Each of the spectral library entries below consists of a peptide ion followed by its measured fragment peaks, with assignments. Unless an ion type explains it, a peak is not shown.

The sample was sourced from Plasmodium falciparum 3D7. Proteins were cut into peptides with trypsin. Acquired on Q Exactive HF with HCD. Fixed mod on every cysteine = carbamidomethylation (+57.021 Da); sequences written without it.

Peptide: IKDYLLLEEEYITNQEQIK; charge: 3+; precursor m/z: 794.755
260.20	21	y2
357.21	16	b3
370.24	17	y3-H2O
371.23	20	y3-NH3
386.17	13	int. QEQ
388.13	12	int. EEE
388.25	16	y3
392.18	39	int. DYL
473.20	18	int. TNQE
500.21	14	int. NQEQ
505.26	19	int. DYLL
517.30	25	y4
520.28	18	b4
628.33	17	y5-NH3
633.36	32	b5
645.36	17	y5
759.40	40	y6
843.42	13	y7-NH3
859.54	15	b7
860.44	100	y7
973.53	33	y8
988.58	14	b8
1136.60	16	y9
1246.66	15	b10
ID confidence: 0.99

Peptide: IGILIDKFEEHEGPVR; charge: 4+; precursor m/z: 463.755
143.12	100	a2
155.08	6	int. GP
158.09	8	y1-NH3
171.11	41	b2
175.12	41	y1
197.13	10	int. PV
199.18	51	int. IL-CO
227.18	14	int. IL
244.13	26	int. DK
249.12	9	int. FE-CO
277.12	9	int. FE
284.20	20	b3
342.20	7	int. LID
347.68	10	y6(2+)
371.24	9	y3
378.14	6	int. EEH-H2O
391.20	10	int. DKF
396.15	6	int. EEH
411.23	7	y4-NH3
428.26	86	y4
467.72	6	y8-H2O(2+)
540.28	5	y5-NH3
550.26	22	y9(2+)
557.30	48	y5
614.31	21	y10(2+)
663.31	6	y11-NH3(2+)
671.82	25	y11(2+)
694.37	49	y6
728.37	7	y12(2+)
823.40	36	y7
934.44	7	y8-H2O
952.45	48	y8
1099.52	58	y9
1227.61	6	y10
1342.63	13	y11
ID confidence: 0.99

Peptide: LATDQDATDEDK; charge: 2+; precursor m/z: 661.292
101.07	23	immonium Q
102.06	10	immonium E
129.10	37	y1-H2O
130.09	21	y1-NH3
145.10	9	int. AT-CO
147.11	36	y1
155.08	10	int. AT-H2O
157.13	100	a2
173.09	15	int. AT
185.13	71	b2
187.07	10	int. DA
189.09	14	int. TD-CO
199.07	14	int. TD-H2O
217.08	25	int. TD
227.07	8	int. DE-H2O
244.09	27	int. DQ
244.13	7	y2-H2O
245.08	8	int. DE
262.14	57	y2
268.17	6	b3-H2O
270.11	13	int. ATD-H2O
286.18	9	b3
288.12	14	int. ATD
327.13	7	int. TDQ-H2O
345.14	8	int. TDQ
359.12	12	int. DQD
373.17	29	y3-H2O
391.18	23	y3
452.19	8	y8-H2O(2+)
461.15	7	int. TDED
506.21	35	y4
607.26	39	y5
678.30	40	y6
776.29	7	y7-NH3
793.33	33	y7
903.37	7	y8-H2O
904.36	29	y8-NH3
921.38	8	y8
1036.40	10	y9
1137.45	15	y10
ID confidence: 0.99

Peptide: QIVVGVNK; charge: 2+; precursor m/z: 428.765
72.08	100	immonium V
84.04	12	immonium Q-NH3
84.08	24	immonium K-NH3
86.10	48	immonium L/I
87.06	10	immonium N
101.07	9	a1
129.10	54	y1-H2O
130.09	11	y1-NH3
147.11	18	y1
157.10	9	int. VG
171.15	12	int. VV-CO
199.14	9	int. VV
209.13	4	y4(2+)
214.15	27	a2
224.14	25	b2-H2O
225.12	5	b2-NH3
242.15	6	b2
243.15	5	y2-H2O
244.13	16	y2-NH3
256.17	11	int. VVG
261.16	41	y2
271.14	5	int. GVN
323.21	12	b3-H2O
324.19	4	b3-NH3
360.22	4	y3
370.21	3	int. VGVN
400.22	2	y4-NH3
417.24	28	y4
419.76	2	precursor-H2O(2+)
422.28	3	b4-H2O
479.30	13	b5-H2O
516.31	15	y5
615.38	8	y6
ID confidence: 0.99

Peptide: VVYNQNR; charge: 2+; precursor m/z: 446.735
72.08	100	immonium V
84.05	22	immonium Q-NH3
87.06	4	immonium N
101.07	9	immonium Q
112.09	7	immonium R-NH3
136.08	63	immonium Y
158.09	11	y1-NH3
171.15	47	a2
175.12	27	y1
199.14	11	b2
289.16	4	y2
417.21	5	y3
514.24	4	y4-NH3
531.26	15	y4
677.30	4	y5-NH3
694.33	41	y5
793.39	6	y6
ID confidence: 0.99

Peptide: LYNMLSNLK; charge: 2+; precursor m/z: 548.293
84.08	14	immonium K-NH3
86.10	100	immonium L/I
87.06	8	immonium N
104.05	10	immonium M
129.10	18	y1-H2O
130.09	7	y1-NH3
136.08	93	immonium Y
147.11	11	y1
249.16	36	a2
260.20	6	y2
277.16	7	b2
315.17	6	int. LSN
359.17	7	int. NML
374.24	6	y3
391.20	4	b3
444.24	3	y4-NH3
461.27	12	y4
574.36	9	y5
705.40	5	y6
819.44	8	y7
ID confidence: 0.90